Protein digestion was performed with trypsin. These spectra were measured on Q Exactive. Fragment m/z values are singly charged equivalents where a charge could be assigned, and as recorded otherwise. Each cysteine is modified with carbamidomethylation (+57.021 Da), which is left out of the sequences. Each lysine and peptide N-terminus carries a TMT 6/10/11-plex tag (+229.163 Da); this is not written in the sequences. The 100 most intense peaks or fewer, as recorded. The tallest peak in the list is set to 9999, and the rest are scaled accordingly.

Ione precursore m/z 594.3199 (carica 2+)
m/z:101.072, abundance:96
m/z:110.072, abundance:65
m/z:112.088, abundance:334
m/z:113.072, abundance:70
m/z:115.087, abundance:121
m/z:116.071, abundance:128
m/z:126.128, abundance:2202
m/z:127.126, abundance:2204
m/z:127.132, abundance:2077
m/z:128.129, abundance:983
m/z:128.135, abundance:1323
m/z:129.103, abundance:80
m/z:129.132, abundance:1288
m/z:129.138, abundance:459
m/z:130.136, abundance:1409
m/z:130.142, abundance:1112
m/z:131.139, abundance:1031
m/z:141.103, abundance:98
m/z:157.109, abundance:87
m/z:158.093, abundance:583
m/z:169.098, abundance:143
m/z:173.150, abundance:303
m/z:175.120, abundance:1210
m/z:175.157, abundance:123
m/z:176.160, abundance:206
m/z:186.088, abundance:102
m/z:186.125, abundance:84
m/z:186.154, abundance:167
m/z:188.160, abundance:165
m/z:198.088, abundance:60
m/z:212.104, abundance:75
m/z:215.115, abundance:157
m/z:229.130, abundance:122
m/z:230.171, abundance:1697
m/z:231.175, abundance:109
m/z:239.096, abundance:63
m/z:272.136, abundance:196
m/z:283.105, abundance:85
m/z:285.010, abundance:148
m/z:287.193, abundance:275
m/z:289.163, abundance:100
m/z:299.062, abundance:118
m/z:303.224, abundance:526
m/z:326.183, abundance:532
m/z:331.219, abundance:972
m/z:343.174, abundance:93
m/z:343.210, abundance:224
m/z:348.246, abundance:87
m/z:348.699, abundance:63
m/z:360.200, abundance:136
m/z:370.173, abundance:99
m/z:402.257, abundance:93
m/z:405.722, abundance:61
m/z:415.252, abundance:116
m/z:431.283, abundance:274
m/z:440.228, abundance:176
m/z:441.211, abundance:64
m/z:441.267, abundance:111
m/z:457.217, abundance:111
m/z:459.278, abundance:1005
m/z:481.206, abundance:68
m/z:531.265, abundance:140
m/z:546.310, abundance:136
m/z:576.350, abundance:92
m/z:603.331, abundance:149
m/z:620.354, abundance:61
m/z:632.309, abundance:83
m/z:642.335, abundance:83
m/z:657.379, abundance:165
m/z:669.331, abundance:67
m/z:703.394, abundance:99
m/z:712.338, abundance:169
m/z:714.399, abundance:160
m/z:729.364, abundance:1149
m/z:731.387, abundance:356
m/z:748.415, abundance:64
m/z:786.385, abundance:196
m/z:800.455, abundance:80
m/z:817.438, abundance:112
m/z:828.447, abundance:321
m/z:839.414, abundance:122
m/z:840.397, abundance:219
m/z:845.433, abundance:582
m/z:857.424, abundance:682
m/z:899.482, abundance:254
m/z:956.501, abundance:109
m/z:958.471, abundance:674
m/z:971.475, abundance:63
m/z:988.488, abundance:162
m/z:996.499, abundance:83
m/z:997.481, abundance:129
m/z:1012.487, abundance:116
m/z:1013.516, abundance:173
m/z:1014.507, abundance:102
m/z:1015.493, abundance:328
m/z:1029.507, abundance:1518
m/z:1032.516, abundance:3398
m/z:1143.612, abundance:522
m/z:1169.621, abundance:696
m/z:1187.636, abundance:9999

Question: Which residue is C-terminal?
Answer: Residue: arginine (R).

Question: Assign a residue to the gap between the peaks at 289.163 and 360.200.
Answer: The peaks are 71.037 apart, matching alanine (A) with residue mass 71.037.

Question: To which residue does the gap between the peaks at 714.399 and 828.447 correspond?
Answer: The spacing of 114.048 matches asparagine (N), whose residue mass is 114.043.

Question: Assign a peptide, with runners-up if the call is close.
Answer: TQPTGNAGGR (0.99)

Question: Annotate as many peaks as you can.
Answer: 101.072 = Q immonium | 112.088 = R-NH3 immonium | 126.128 = reporter ion | 127.126 = reporter ion | 127.132 = reporter ion | 128.129 = reporter ion | 128.135 = reporter ion | 129.132 = reporter ion | 129.138 = reporter ion | 130.136 = reporter ion | 130.142 = reporter ion | 131.139 = reporter ion | 157.109 = y1-H2O | 158.093 = y1-NH3 | 175.120 = y1 | 186.088 = int. AGG | 215.115 = y2-NH3 | 230.171 = intact tag | 231.175 = intact tag M+1 | 272.136 = y3-NH3 | 289.163 = y3 | 303.224 = a1 | 331.219 = b1 | 343.174 = y4-NH3 | 360.200 = y4 | 370.173 = int. PTGN | 431.283 = a2 | 441.211 = int. PTGNA | 441.267 = b2-H2O | 457.217 = y5-NH3 | 459.278 = b2 | 531.265 = y6 | 632.309 = y7 | 657.379 = b4 | 712.338 = y8-NH3 | 714.399 = b5 | 729.364 = y8 | 828.447 = b6 | 839.414 = y9-H2O | 840.397 = y9-NH3 | 857.424 = y9 | 899.482 = b7 | 956.501 = b8 | 996.499 = b9-NH3 | 1013.516 = b9 | 1187.636 = p

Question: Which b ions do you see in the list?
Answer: b1, b2, b4, b5, b6, b7, b8 and b9.

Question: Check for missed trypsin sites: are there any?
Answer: The peptide contains none.